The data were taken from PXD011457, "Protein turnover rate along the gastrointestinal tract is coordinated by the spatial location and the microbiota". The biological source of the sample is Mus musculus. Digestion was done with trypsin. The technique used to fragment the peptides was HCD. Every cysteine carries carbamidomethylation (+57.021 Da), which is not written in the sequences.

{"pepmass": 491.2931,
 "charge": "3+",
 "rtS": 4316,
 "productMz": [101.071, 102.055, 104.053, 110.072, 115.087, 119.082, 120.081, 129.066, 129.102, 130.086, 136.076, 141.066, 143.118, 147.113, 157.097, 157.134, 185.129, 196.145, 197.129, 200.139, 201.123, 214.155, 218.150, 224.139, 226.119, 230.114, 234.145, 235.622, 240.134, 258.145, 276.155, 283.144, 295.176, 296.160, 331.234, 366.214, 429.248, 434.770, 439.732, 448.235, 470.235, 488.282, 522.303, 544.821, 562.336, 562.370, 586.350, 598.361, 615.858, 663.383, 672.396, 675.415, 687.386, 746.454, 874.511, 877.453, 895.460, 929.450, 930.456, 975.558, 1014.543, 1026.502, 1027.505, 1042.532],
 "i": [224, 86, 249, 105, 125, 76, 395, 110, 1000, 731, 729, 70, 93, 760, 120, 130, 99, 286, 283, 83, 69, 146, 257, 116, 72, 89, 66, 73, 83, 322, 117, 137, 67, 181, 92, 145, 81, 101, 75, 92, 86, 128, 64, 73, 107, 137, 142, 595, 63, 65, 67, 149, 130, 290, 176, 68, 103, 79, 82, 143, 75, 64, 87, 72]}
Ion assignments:
ion	m/z
y1 +K	147.113
y5	562.336
y6 +I	675.415
y7 +A	746.454
y8 +Q	874.511
y9 +T	975.558
y9++	488.282
y10++ +L	544.821
y12++ +AA	615.858
y13++ +L	672.396
b6	598.361
b13++	663.383
y1-H2O	129.102
y1-NH3	130.086
y8-NH3++	429.248
b2-H2O	224.139
b3-H2O	295.176
b3-NH3	296.160
b4-H2O	366.214
a1	101.071
a2	214.155
Peptide call: QLAALTQAIRTGTK
Certainty: firm
Modifications: none
Molecular formula: C63H114N20O20
Calculated mass: 1470.8518 Da
Mass error: +3.8 ppm
Share of listed intensity explained: 47%
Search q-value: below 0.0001
Precursor neutral mass: 1470.857 Da
Residues the ladder does not order: R10-T13